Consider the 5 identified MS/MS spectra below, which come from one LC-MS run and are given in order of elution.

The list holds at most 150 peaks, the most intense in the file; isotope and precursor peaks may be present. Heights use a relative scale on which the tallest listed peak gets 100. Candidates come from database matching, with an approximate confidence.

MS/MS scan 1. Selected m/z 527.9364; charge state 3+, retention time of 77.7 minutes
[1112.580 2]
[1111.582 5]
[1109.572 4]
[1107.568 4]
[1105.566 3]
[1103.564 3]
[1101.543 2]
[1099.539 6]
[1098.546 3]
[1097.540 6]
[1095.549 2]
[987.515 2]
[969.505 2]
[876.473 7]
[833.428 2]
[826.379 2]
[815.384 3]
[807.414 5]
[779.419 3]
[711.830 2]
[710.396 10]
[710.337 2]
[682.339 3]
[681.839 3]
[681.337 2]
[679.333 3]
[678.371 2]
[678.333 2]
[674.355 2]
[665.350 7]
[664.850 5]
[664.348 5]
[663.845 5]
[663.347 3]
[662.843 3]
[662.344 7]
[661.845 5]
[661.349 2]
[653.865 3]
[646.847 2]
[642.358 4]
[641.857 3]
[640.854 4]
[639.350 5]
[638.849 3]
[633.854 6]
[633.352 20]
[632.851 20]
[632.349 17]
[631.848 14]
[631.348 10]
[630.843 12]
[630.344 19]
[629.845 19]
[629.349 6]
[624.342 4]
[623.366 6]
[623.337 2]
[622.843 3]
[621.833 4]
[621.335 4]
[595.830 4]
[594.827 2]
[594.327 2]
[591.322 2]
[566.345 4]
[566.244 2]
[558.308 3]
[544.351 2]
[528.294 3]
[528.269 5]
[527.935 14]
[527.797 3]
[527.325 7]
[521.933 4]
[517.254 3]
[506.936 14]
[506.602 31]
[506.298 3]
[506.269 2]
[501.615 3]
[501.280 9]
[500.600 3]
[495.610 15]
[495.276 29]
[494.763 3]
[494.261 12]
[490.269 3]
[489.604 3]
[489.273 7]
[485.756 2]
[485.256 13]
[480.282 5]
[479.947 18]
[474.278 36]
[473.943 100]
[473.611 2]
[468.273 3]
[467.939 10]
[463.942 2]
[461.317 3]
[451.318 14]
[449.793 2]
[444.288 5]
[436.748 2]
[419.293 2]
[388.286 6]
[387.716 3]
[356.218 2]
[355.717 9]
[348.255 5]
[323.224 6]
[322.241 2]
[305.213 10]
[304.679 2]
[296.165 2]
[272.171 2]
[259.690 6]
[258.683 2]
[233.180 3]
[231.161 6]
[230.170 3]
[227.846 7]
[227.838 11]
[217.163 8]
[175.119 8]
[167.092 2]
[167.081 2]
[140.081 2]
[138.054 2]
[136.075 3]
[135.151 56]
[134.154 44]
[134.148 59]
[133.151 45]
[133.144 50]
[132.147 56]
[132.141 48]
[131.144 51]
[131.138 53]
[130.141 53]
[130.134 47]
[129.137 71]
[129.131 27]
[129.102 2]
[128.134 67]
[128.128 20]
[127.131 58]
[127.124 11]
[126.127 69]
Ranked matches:
  [+304.2071]-RM[+15.9949]PS[+79.9663]SGDK[+304.2071], high, 90%
Calculated monoisotopic mass: 1580.7879 Da | Intensity explained: 62% | Cleavages seen: 6 of 7 | Species: Homo sapiens
Peak annotations: y1 = 451.318; y2 = 566.345; y3 = 623.366; y4 = 710.396; b1 = 461.317; b1²⁺ = 231.161; b2²⁺ = 304.679; b7²⁺ = 566.244; y5-H3PO4 = 779.419; y6-H3PO4 = 876.473; b2-CH4SO = 544.351; b2-NH3 = 591.322; b2-NH3²⁺ = 296.165; b4-H3PO4²⁺ = 387.716; b7-H3PO4²⁺ = 517.254; parent-H3PO4³⁺ = 495.276; parent-CH4SO³⁺ = 506.602; parent-H2O³⁺ = 521.933; parent³⁺ = 527.935; tag ion = 305.213; reporter ion = 126.127; reporter ion = 127.124; reporter ion = 127.131; reporter ion = 128.128; reporter ion = 128.134; reporter ion = 129.131; reporter ion = 129.137; reporter ion = 130.134; reporter ion = 130.141; reporter ion = 131.138; reporter ion = 131.144; reporter ion = 132.141; reporter ion = 132.147; reporter ion = 133.144; reporter ion = 133.151; reporter ion = 134.148; reporter ion = 134.154; reporter ion = 135.151; parent-H3PO4³⁺ 13C = 495.610; parent-CH4SO³⁺ 13C = 506.936; parent³⁺ 13C = 528.269

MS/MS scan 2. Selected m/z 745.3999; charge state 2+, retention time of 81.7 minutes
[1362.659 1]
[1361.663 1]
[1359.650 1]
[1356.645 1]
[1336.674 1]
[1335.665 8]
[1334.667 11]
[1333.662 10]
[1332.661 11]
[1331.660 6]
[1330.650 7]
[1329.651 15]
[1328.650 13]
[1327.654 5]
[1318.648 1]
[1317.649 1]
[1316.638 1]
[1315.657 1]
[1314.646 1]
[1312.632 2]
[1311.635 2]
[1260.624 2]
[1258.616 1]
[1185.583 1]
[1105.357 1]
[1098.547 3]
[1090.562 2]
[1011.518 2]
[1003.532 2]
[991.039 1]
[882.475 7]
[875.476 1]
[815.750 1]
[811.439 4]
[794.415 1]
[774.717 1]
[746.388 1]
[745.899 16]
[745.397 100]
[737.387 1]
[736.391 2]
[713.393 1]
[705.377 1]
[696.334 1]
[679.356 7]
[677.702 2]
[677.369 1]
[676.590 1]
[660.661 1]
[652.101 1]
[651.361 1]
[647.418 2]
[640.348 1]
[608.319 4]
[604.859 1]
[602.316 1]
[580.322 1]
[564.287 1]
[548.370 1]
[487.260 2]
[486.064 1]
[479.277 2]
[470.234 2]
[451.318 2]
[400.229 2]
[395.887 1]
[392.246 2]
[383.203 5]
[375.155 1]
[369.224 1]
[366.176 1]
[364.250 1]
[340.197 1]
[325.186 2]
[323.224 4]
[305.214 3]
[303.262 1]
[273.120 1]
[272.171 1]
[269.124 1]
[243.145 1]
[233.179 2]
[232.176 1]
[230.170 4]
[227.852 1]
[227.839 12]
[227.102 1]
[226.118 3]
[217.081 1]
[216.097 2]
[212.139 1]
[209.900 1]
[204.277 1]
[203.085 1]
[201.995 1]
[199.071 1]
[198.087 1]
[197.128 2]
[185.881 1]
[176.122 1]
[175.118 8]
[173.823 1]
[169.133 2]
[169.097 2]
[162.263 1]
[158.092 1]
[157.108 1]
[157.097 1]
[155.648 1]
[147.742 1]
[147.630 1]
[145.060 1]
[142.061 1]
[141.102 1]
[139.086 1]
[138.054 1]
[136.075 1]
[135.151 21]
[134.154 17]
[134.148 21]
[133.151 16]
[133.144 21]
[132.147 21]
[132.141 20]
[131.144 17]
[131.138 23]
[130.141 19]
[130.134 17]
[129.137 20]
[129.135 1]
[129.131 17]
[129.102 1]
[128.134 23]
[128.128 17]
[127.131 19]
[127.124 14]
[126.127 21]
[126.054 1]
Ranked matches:
  [+304.2071]-SSEAPVQSPQR, very high, 99%
Calculated monoisotopic mass: 1488.7857 Da | Intensity explained: 74% | Cleavages seen: 8 of 10 | Species: Homo sapiens
Peak annotations: y1 = 175.118; y3 = 400.229; y4 = 487.260; y7 = 811.439; y8 = 882.475; y9 = 1011.518; y10 = 1098.547; b1 = 392.246; b2 = 479.277; b3 = 608.319; b4 = 679.356; b6 = 875.476; b7 = 1003.532; b8 = 1090.562; y1-H2O = 157.108; y1-NH3 = 158.092; y3-NH3 = 383.203; y4-NH3 = 470.234; y7-NH3 = 794.415; a1 = 364.250; a3 = 580.322; a4 = 651.361; parent-H2O²⁺ = 736.391; parent²⁺ = 745.397; int. PVQ = 325.186; tag ion = 305.214; reporter ion = 126.127; reporter ion = 127.124; reporter ion = 127.131; reporter ion = 128.128; reporter ion = 128.134; reporter ion = 129.131; reporter ion = 129.135; reporter ion = 129.137; reporter ion = 130.134; reporter ion = 130.141; reporter ion = 131.138; reporter ion = 131.144; reporter ion = 132.141; reporter ion = 132.147; reporter ion = 133.144; reporter ion = 133.151; reporter ion = 134.148; reporter ion = 134.154; reporter ion = 135.151; y1 13C = 176.122; parent²⁺ 13C = 745.899

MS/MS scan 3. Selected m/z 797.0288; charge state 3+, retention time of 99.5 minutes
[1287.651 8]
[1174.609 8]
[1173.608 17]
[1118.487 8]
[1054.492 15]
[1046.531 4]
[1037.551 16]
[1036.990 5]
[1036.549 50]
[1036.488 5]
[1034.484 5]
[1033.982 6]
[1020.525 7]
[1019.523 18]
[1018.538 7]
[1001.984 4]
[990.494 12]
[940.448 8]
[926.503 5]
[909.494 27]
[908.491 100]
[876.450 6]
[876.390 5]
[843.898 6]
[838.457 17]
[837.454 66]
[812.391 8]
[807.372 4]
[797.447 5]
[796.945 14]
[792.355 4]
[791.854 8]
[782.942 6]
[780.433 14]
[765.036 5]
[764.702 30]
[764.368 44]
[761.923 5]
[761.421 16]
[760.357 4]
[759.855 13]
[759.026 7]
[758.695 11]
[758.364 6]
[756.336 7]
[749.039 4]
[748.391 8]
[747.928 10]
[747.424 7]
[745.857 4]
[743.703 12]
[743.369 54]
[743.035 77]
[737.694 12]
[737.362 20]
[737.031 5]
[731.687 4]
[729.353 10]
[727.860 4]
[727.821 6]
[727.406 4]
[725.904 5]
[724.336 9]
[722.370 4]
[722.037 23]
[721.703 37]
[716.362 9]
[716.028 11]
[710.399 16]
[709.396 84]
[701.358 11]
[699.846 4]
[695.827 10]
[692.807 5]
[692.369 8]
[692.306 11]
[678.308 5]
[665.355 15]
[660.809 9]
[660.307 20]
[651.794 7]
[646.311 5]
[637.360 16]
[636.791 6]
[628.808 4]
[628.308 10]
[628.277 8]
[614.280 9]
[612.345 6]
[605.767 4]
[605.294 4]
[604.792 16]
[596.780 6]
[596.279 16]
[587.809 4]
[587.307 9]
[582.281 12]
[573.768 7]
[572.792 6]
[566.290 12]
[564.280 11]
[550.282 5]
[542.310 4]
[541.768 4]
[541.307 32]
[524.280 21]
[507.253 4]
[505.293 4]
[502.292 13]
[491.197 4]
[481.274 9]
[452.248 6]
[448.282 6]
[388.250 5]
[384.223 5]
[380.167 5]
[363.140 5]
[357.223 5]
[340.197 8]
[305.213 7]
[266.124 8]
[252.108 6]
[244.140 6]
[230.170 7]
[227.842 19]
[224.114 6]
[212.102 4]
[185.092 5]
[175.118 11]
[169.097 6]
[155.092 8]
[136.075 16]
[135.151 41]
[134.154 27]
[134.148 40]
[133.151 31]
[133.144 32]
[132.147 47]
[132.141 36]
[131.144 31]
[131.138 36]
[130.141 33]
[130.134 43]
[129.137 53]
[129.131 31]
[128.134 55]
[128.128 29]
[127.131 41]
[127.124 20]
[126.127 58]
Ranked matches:
  [+304.2071]-M[+15.9949]NYM[+15.9949]QNHQAGAPAPSLS[+79.9663]R, high, 90%
  [+304.2071]-M[+15.9949]NYM[+15.9949]QNHQAGAPAPS[+79.9663]LSR, very low, 5%
These differ only in where the modification sits.
Calculated monoisotopic mass: 2388.0677 Da | Intensity explained: 65% | Cleavages seen: 11 of 17 | Species: Homo sapiens
Peak annotations (top candidate): y1 = 175.118; y7 = 807.372; b1 = 452.248; b2 = 566.290; b3 = 729.353; b4 = 876.390; b6 = 1118.487; b7²⁺ = 628.277; b8²⁺ = 692.306; b9²⁺ = 727.821; b10²⁺ = 756.336; b11²⁺ = 791.854; y2-H3PO4 = 244.140; y3-H3PO4 = 357.223; y5-H3PO4 = 541.307; y6-H3PO4 = 612.345; y7-H3PO4 = 709.396; y8-H3PO4 = 780.433; y9-H3PO4 = 837.454; y10-H3PO4 = 908.491; y11-H3PO4 = 1036.549; y12-H3PO4 = 1173.608; y12-H3PO4²⁺ = 587.307; y13-H3PO4 = 1287.651; b2-CH4SO = 502.292; b3-CH4SO = 665.355; b4-CH4SO = 812.391; b5-CH4SO = 940.448; b6-CH4SO = 1054.492; a3 = 701.358; parent-H3PO4³⁺ = 764.368; int. AP = 169.097; int. PS = 185.092; int. NH-CO = 224.114; int. NH = 252.108; int. HQ = 266.124; int. QNH = 380.167; immonium Y = 136.075; tag ion = 305.213; reporter ion = 126.127; reporter ion = 127.124; reporter ion = 127.131; reporter ion = 128.128; reporter ion = 128.134; reporter ion = 129.131; reporter ion = 129.137; reporter ion = 130.134; reporter ion = 130.141; reporter ion = 131.138; reporter ion = 131.144; reporter ion = 132.141; reporter ion = 132.147; reporter ion = 133.144; reporter ion = 133.151; reporter ion = 134.148; reporter ion = 134.154; reporter ion = 135.151; y5-H3PO4 13C = 542.310; y12-H3PO4²⁺ 13C = 587.809; b8²⁺ 13C = 692.807; y7-H3PO4 13C = 710.399; parent-H3PO4³⁺ 13C = 764.702; parent-H3PO4³⁺ 13C2 = 765.036; b11²⁺ 13C = 792.355; y9-H3PO4 13C = 838.457; y10-H3PO4 13C = 909.494; y11-H3PO4 13C = 1037.551; y12-H3PO4 13C = 1174.609

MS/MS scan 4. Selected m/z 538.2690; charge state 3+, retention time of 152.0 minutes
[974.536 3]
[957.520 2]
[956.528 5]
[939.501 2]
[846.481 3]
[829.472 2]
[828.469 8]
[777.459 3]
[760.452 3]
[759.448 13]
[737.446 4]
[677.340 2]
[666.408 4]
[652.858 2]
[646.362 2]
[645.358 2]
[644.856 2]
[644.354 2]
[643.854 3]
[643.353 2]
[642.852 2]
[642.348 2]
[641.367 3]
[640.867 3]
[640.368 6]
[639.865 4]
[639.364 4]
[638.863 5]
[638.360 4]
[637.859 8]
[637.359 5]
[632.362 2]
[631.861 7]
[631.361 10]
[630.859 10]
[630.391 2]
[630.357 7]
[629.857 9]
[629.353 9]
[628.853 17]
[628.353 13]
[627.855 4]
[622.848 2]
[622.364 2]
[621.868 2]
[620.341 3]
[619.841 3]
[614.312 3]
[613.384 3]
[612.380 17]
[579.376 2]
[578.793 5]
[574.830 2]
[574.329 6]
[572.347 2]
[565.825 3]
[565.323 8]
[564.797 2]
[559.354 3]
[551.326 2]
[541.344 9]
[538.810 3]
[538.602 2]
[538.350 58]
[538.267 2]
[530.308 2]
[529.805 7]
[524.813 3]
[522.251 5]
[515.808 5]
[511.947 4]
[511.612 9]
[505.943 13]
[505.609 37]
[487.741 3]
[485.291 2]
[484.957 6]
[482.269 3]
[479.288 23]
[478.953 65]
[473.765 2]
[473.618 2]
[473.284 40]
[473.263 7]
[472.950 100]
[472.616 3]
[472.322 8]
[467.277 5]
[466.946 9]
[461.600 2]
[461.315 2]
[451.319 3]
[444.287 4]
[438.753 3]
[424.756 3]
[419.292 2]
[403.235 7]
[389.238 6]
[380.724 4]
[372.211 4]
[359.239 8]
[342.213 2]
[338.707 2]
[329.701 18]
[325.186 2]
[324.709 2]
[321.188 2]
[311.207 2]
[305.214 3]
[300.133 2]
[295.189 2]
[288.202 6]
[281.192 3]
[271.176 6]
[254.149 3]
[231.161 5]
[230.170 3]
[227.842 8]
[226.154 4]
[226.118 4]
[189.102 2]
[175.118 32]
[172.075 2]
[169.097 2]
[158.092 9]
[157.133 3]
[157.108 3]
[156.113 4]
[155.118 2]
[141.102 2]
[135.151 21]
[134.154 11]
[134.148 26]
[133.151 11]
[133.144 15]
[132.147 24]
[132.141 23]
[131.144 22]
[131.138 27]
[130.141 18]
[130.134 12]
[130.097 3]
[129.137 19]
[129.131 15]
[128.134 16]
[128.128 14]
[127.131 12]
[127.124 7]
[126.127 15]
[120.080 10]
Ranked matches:
  [+304.2071]-RQS[+79.9663]FAS[+79.9663]LALR, very high, 99%
Calculated monoisotopic mass: 1611.7860 Da | Intensity explained: 45% | Cleavages seen: 7 of 9 | Species: Homo sapiens
Peak annotations: y1 = 175.118; y2 = 288.202; y3 = 359.239; y4 = 472.322; b1 = 461.315; b1²⁺ = 231.161; b2²⁺ = 295.189; b5²⁺ = 487.741; y1-H2O = 157.108; y1-NH3 = 158.092; y2-NH3 = 271.176; y3-NH3 = 342.213; y5-H3PO4 = 541.344; y6-H3PO4 = 612.380; y7-H3PO4 = 759.448; b2-NH3 = 572.347; b3-H3PO4²⁺ = 329.701; b4-H3PO4²⁺ = 403.235; b5-H3PO4²⁺ = 438.753; b6-H3PO4²⁺ = 522.251; b7-H3PO4²⁺ = 578.793; b8-H3PO4²⁺ = 614.312; parent-H3PO4³⁺ = 505.609; parent³⁺ = 538.267; immonium F = 120.080; tag ion = 305.214; reporter ion = 126.127; reporter ion = 127.124; reporter ion = 127.131; reporter ion = 128.128; reporter ion = 128.134; reporter ion = 129.131; reporter ion = 129.137; reporter ion = 130.134; reporter ion = 130.141; reporter ion = 131.138; reporter ion = 131.144; reporter ion = 132.141; reporter ion = 132.147; reporter ion = 133.144; reporter ion = 133.151; reporter ion = 134.148; reporter ion = 134.154; reporter ion = 135.151; parent-H3PO4³⁺ 13C = 505.943; parent³⁺ 13C = 538.602; y6-H3PO4 13C = 613.384; y7-H3PO4 13C = 760.452

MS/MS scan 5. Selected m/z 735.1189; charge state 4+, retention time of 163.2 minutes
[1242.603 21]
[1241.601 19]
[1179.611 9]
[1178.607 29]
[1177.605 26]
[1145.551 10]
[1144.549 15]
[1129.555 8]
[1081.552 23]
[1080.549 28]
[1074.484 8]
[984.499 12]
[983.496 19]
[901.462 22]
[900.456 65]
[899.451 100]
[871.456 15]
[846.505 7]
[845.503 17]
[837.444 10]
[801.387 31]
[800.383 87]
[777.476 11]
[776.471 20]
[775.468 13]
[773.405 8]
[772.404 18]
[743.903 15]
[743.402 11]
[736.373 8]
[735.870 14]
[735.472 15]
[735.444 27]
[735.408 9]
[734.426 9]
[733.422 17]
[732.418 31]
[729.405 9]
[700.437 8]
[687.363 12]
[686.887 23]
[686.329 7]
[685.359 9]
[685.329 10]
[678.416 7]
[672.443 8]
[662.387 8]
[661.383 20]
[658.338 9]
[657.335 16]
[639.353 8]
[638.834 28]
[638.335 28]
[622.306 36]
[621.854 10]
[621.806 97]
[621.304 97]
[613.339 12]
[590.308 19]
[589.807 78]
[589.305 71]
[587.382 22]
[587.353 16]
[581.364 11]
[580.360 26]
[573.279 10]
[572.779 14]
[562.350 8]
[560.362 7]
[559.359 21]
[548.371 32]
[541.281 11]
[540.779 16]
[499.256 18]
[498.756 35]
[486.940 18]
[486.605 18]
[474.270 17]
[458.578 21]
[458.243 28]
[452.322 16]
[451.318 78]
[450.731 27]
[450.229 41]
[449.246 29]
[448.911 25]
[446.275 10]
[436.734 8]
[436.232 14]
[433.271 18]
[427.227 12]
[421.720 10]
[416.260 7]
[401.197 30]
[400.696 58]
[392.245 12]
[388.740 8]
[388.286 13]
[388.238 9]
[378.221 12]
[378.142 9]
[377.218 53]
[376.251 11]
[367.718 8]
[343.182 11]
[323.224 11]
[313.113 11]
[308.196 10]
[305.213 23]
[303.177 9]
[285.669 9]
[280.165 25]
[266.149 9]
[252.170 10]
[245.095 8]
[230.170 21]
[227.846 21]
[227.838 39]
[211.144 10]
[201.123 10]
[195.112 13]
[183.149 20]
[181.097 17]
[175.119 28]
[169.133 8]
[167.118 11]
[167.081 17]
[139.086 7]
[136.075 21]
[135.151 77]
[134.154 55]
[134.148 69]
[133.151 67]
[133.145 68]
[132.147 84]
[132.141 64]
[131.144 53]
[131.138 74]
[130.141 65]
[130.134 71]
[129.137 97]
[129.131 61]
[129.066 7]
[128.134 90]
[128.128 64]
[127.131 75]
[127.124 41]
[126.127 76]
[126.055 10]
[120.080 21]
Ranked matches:
  [+304.2071]-AGHDDVPPLS[+79.9663]PLLPPM[+15.9949]QNNQIQR, very high, 99%
Calculated monoisotopic mass: 2936.4540 Da | Intensity explained: 68% | Cleavages seen: 13 of 22 | Species: Homo sapiens
Peak annotations: y1 = 175.119; y2 = 303.177; y3 = 416.260; y6 = 772.404; y9 = 1144.549; y9²⁺ = 572.779; y10 = 1241.601; y10²⁺ = 621.304; b1 = 376.251; b2 = 433.271; b3²⁺ = 285.669; b4 = 685.359; b4²⁺ = 343.182; b5 = 800.383; b5²⁺ = 400.696; b6 = 899.451; b6²⁺ = 450.229; b7²⁺ = 498.756; y8-CH4SO = 983.496; y9-CH4SO = 1080.549; y9-CH4SO²⁺ = 540.779; y10-CH4SO = 1177.605; y10-CH4SO²⁺ = 589.305; b10-H3PO4²⁺ = 638.335; b12-H3PO4²⁺ = 743.402; a6 = 871.456; int. PPL = 308.196; int. PLS[+79.9663] = 378.142; int. PPLS[+79.9663]PL = 685.329; tag ion = 305.213; reporter ion = 126.127; reporter ion = 127.124; reporter ion = 127.131; reporter ion = 128.128; reporter ion = 128.134; reporter ion = 129.131; reporter ion = 129.137; reporter ion = 130.134; reporter ion = 130.141; reporter ion = 131.138; reporter ion = 131.144; reporter ion = 132.141; reporter ion = 132.147; reporter ion = 133.145; reporter ion = 133.151; reporter ion = 134.148; reporter ion = 134.154; reporter ion = 135.151; b5²⁺ 13C = 401.197; b6²⁺ 13C = 450.731; b7²⁺ 13C = 499.256; y9-CH4SO²⁺ 13C = 541.281; y9²⁺ 13C = 573.279; y10-CH4SO²⁺ 13C = 589.807; y10-CH4SO²⁺ 13C2 = 590.308; y10²⁺ 13C = 621.806; y10²⁺ 13C2 = 622.306; b10-H3PO4²⁺ 13C = 638.834; int. PPLS[+79.9663]PL 13C = 686.329; b12-H3PO4²⁺ 13C = 743.903; y6 13C = 773.405; b5 13C = 801.387; b6 13C = 900.456; b6 13C2 = 901.462; y8-CH4SO 13C = 984.499; y9-CH4SO 13C = 1081.552; y9 13C = 1145.551; y10-CH4SO 13C = 1178.607; y10-CH4SO 13C2 = 1179.611; y10 13C = 1242.603

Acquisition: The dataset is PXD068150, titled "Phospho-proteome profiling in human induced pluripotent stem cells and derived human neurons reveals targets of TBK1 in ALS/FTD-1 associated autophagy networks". The sample originates from Homo sapiens. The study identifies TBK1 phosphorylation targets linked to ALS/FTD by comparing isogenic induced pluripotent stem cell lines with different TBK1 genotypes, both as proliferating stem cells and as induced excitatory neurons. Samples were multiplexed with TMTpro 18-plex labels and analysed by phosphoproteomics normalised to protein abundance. Recorded for this sample: method: TMTpro 18-plex, Orbitrap HCD MS2. Peptides were generated by digestion with trypsin. Ion dissociation was performed by HCD.